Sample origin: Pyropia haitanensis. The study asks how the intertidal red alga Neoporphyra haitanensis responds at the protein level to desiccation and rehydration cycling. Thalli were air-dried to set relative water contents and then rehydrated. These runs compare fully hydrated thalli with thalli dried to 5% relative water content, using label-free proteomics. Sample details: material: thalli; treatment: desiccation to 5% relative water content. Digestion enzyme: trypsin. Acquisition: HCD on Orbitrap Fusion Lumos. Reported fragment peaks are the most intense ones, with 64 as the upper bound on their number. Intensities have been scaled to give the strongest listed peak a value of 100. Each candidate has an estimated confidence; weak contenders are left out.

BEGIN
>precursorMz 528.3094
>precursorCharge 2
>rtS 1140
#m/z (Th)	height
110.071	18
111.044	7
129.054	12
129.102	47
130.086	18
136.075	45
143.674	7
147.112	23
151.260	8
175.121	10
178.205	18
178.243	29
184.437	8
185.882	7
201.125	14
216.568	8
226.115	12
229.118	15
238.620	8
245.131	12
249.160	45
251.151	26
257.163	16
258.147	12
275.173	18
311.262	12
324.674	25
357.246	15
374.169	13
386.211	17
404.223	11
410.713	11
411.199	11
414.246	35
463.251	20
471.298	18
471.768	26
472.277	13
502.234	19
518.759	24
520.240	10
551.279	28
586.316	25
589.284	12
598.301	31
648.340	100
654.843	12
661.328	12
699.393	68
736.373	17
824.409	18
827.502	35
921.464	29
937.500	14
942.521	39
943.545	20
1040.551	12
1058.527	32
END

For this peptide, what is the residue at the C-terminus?
K = lysine.

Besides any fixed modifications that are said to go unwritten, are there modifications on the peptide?
No, none.

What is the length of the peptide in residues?
A total of 9 residues.

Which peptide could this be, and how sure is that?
{"IDKLDNPLK": "99%"}

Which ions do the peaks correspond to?
147.112 = y(1) | 357.246 = y(3) | 471.298 = y(4) | 586.316 = y(5) | 699.393 = y(6) | 827.502 = y(7) | 414.246 = y(7)^2+ | 942.521 = y(8) | 471.768 = y(8)^2+ | 229.118 = b(2) | 129.102 = y(1)-18 | 130.086 = y(1)-17 | 463.251 = y(8)-17^2+ | 201.125 = a(2)

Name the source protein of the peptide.
Uncharacterized protein (I4F81_010392, A0ACC3CCR9, Pyropia yezoensis), residues 933 to 941.

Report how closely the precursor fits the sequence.
That is an error of +1.9 ppm, since the calculated m/z is 528.3084.

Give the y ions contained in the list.
y1, y3, y4, y5, y6, y7 and y8.